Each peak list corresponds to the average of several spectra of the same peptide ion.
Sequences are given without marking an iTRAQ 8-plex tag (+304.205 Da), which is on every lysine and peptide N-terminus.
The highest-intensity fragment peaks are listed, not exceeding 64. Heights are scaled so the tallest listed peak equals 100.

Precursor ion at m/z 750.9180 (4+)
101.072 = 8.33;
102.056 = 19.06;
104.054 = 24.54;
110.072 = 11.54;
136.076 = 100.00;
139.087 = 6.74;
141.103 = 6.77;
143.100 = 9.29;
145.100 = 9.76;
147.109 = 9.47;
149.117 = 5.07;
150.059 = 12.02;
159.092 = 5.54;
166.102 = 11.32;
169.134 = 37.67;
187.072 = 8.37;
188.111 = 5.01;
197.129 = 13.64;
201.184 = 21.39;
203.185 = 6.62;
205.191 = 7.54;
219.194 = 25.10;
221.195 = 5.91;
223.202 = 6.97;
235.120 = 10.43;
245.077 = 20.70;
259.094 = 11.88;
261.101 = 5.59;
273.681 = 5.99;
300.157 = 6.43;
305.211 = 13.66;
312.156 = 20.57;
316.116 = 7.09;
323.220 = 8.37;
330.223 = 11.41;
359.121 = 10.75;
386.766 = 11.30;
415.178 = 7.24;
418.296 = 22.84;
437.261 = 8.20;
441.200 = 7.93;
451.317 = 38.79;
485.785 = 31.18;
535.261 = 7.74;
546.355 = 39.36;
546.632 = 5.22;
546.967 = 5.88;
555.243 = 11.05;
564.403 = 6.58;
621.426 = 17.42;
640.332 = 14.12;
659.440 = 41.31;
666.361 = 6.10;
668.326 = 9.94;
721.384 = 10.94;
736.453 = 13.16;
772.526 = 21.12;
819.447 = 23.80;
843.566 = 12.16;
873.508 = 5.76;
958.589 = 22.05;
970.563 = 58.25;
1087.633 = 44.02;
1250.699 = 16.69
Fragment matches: 101.072 = immonium Q, 102.056 = immonium E, 110.072 = immonium H, 136.076 = immonium Y, 169.134 = internal-PV-CO, 187.072 = internal-AD, 197.129 = internal-PV, 235.120 = internal-PH, 245.077 = internal-DE, 300.157 = internal-LAD, 305.211 = intact tag, 312.156 = internal-PVD, 316.116 = internal-ADE, 359.121 = internal-DEGG, 418.296 = b1, 437.261 = y5^2+, 441.200 = internal-PVDE, 451.317 = y1, 485.785 = y6^2+, 546.355 = b2, 546.632 = y13^3+, 546.967 = y13^3+ 13C, 555.243 = internal-PVDEGG, 564.403 = y2, 621.426 = y3, 659.440 = b3, 721.384 = y11^2+, 736.453 = y4, 772.526 = b4, 819.447 = y13^2+, 843.566 = b5, 873.508 = y5, 958.589 = b6, 970.563 = y6, 1087.633 = b7, 1250.699 = b8
Sequence: LQILADEYLPVDEGGIPHDGLK
Match confidence: very strong, 99%
Modifications: only the fixed ones
Share of listed intensity explained: 73%
Backbone bonds with an ion: 16 of 21
Protein: Aldose 1-epimerase (galM, P0A9C3)
Residues: 192-213
Protein's organism: Escherichia coli
Order not shown by the fragments: P10-V11, D12-I16

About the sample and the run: The sample material stems from Escherichia coli. The experiment used HCD for fragmentation.